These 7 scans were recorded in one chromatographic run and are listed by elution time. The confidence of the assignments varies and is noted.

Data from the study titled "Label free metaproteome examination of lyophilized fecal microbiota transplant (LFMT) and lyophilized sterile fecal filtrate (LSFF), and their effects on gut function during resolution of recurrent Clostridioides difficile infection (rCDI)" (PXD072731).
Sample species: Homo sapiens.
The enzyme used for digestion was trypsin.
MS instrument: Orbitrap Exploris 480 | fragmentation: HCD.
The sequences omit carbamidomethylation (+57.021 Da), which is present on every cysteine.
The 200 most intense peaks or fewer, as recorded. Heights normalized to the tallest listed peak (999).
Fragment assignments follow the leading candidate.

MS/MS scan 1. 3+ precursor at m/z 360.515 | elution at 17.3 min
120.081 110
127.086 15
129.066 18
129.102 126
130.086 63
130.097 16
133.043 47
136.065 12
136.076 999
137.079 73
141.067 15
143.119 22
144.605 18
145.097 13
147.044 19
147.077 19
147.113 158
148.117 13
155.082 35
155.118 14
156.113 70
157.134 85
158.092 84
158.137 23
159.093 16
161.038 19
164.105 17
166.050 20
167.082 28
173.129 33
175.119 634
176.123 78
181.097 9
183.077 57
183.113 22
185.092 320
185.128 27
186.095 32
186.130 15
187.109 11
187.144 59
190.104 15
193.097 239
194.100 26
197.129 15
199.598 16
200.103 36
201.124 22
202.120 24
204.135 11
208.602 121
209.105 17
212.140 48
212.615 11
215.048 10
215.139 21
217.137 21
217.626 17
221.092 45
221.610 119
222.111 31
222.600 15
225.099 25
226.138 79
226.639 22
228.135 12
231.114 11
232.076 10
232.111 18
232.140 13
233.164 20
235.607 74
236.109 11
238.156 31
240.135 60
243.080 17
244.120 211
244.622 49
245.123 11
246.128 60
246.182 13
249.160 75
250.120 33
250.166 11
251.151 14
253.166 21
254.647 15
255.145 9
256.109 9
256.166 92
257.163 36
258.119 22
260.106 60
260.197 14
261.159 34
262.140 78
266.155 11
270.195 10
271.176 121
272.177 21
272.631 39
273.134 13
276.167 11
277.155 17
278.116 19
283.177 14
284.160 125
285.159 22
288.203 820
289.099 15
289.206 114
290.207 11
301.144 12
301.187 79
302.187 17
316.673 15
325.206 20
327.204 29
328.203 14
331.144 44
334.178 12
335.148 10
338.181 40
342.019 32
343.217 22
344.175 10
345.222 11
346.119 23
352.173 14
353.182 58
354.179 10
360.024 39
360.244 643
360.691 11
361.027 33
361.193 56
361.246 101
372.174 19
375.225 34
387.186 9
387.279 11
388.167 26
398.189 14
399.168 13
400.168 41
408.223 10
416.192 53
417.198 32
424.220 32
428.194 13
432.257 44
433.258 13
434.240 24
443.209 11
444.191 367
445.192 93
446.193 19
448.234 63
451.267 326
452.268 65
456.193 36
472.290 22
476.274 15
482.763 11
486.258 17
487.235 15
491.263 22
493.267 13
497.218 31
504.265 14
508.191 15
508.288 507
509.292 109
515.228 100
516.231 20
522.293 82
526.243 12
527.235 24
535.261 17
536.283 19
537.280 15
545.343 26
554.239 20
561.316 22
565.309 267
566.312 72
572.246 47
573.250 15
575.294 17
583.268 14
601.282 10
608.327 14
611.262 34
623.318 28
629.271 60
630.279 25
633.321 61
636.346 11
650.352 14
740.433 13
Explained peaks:
y1+ +R 175.12
y2+ +L 288.20
y2++ 144.61
y3+ +Y 451.27
y3++ 226.14
y4+ +G 508.29
y4++ 254.65
b2+ +GA 129.07
b5+ +GWA 443.21
b6+ +E 572.25
b7+ +G 629.27
y2-H2O+ 270.20
y2-NH3+ 271.18
y3-H2O+ 433.26
y3-NH3+ 434.24
y3-NH3++ 217.63
y4-NH3+ 491.26
b6-H2O+ 554.24
b7-H2O+ 611.26
a3+ 158.09
int(GY-CO) 193.10
int(GY) 221.09
int(YL-CO) 249.16
int(YL) 277.16
int(GYL) 334.18
int(GWAE) 444.19
imm Y 136.08
imm W 159.09
imm Y 13C 137.08
y1+ 13C 176.12
int(GY-CO) 13C 194.10
y3++ 13C 226.64
int(YL-CO) 13C 250.17
y2-NH3+ 13C 272.18
y2+ 13C 289.21
y2+ 13C2 290.21
int(GWAE) 13C 445.19
int(GWAE) 13C2 446.19
y3+ 13C 452.27
y4+ 13C 509.29
b6+ 13C 573.25
b7+ 13C 630.28
Plausible peptides: {"GAGWAEGYLR": "almost certain, 98%"}

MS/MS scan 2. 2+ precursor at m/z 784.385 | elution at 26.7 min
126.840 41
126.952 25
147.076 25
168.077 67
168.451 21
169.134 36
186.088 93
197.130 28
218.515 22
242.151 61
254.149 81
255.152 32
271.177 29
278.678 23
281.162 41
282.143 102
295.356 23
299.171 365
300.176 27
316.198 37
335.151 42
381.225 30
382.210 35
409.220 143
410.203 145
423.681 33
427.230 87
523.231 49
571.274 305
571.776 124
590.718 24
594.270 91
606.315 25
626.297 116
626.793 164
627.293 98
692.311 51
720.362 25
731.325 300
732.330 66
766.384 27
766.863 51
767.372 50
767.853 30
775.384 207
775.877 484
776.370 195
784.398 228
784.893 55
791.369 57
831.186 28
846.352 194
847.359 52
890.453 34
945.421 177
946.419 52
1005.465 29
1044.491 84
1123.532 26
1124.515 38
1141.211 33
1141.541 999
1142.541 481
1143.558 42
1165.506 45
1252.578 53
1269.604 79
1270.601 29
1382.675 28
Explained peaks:
y4+ 523.23
y5+ +A 594.27
y6+ +H 731.33
y7+ +D 846.35
y7++ 423.68
y8+ +V 945.42
y9+ +V 1044.49
y10+ +P 1141.54
y10++ 571.27
y11+ +Q 1269.60
y12+ +L 1382.68
y13++ +G 720.36
b2+ +QG 186.09
b3+ +L 299.17
b4+ +Q 427.23
y10-H2O+ 1123.53
y10-NH3+ 1124.52
y11-NH3+ 1252.58
y11-H2O++ 626.30
y11-NH3++ 626.79
b2-H2O+ 168.08
b3-H2O+ 281.16
b3-NH3+ 282.14
b4-H2O+ 409.22
b4-NH3+ 410.20
a3+ 271.18
p-H2O++ 775.38
p-NH3++ 775.88
int(PV-CO) 169.13
int(PV) 197.13
int(LQ) 242.15
b3+ 13C 300.18
y10++ 13C 571.78
y11-NH3++ 13C 627.29
y6+ 13C 732.33
y7+ 13C 847.36
y8+ 13C 946.42
y10+ 13C 1142.54
y11+ 13C 1270.60
Plausible peptides: {"QGLQPVVDHATCSR": "almost certain, 99%"}

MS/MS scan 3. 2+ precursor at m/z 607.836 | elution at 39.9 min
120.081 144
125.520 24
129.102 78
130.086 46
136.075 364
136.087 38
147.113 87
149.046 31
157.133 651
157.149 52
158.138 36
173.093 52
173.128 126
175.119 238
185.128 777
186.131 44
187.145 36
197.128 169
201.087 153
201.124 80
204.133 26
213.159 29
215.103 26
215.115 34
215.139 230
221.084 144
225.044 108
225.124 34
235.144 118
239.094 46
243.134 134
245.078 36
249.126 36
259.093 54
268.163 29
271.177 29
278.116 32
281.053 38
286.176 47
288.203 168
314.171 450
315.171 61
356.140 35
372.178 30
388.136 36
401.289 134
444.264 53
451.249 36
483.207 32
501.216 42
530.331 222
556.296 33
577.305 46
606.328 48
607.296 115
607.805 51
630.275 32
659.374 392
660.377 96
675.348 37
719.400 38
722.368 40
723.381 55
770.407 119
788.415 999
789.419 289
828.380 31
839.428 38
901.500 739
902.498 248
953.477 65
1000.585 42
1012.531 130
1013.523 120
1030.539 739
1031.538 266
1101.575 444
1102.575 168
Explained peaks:
y5+ 530.33
y6+ +E 659.37
y7+ +E 788.42
y8+ +L 901.50
y8++ 451.25
y9+ +E 1030.54
y10+ +A 1101.58
b2+ +LA 185.13
b3+ +E 314.17
b5+ +LE 556.30
y2-NH3+ 201.12
y7-H2O+ 770.41
y9-H2O+ 1012.53
a2+ 157.13
a3+ 286.18
int(AE-CO) 173.09
int(AE) 201.09
int(EL-CO) 215.14
int(EL-H2O) 225.12
int(EL) 243.13
int(EE) 259.09
int(ELE) 372.18
int(ELEE) 501.22
a2+ 13C 158.14
b2+ 13C 186.13
b3+ 13C 315.17
y6+ 13C 660.38
y7+ 13C 789.42
y8+ 13C 902.50
y9+ 13C 1031.54
y10+ 13C 1102.58
Plausible peptides: {"LAELEEALQKA": "almost certain, 99%"}

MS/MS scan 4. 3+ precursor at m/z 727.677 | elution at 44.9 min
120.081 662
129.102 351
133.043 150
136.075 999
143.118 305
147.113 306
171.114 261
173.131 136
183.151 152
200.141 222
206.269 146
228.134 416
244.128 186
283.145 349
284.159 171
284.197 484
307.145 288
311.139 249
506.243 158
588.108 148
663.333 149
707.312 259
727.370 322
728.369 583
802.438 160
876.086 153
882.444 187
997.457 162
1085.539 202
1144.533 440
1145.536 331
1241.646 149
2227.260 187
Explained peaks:
y1+ +K 147.11
y2+ +C 307.15
y4+ +AQ 506.24
y6+ +NS 707.31
b2+ +GI 171.11
b3+ +I 284.20
y1-H2O+ 129.10
a2+ 143.12
imm C(cam) 133.04
Plausible peptides: {"GIIINLENGELCM[Oxidation]NSAQCK picked at isotope +1": "highly likely, 90%"}

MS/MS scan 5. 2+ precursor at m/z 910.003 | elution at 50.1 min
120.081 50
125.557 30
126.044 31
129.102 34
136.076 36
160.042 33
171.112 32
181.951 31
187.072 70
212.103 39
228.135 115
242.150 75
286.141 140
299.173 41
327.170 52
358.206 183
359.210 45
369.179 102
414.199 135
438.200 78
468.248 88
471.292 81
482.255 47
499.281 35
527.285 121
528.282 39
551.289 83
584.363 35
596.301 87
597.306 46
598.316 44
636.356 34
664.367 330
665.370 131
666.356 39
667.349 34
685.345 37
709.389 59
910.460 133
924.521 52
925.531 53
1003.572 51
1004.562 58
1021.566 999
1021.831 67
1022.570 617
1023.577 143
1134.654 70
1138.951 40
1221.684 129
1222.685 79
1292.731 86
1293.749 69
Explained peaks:
y3+ +PNK 358.21
y4+ +L 471.29
y9+ 924.52
y10+ +P 1021.57
y11+ +L 1134.65
y12+ +S 1221.68
y13+ +A 1292.73
b2+ +DA 187.07
b3+ +V 286.14
b4+ +Q 414.20
b5+ +L 527.29
b7+ +AS 685.35
y1-H2O+ 129.10
y10-H2O+ 1003.57
y10-NH3+ 1004.56
b7-H2O+ 667.35
int(AV) 171.11
int(PN) 212.10
int(VQ) 228.14
int(QL) 242.15
int(AVQ) 299.17
int(PPAGD) 438.20
y3+ 13C 359.21
y9+ 13C 925.53
y10+ 13C 1022.57
y10+ 13C2 1023.58
y12+ 13C 1222.69
Plausible peptides: {"DAVQLASLPPAGDILPNK": "almost certain, 99%"}

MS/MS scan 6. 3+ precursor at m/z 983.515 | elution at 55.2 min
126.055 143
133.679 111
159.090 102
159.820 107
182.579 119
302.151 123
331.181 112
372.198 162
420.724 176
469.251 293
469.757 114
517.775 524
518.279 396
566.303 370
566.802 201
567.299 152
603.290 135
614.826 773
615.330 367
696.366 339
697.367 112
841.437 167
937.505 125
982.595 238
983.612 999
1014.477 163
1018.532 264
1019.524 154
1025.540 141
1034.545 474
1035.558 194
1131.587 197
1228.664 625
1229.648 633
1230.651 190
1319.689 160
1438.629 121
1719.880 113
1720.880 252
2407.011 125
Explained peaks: none made
Plausible peptides: unidentified

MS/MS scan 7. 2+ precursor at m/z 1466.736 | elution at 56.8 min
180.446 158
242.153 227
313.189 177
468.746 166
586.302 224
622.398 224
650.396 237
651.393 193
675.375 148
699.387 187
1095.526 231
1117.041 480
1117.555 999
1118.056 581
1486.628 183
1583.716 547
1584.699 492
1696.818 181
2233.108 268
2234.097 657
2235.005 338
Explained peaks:
y9+ 1095.53
y12+ +NNY 1486.63
y13+ +P 1583.72
y14+ +L 1696.82
y20+ 2233.11
y20++ 1117.04
b2+ +IQ 242.15
b5+ +LAC 586.30
b6+ +L 699.39
int(QLA) 313.19
y20+ 13C 2234.10
Plausible peptides: {"IQLACLPPAGTILPNNYPCYVTGWGR picked at isotope +1": "about even, 60%"}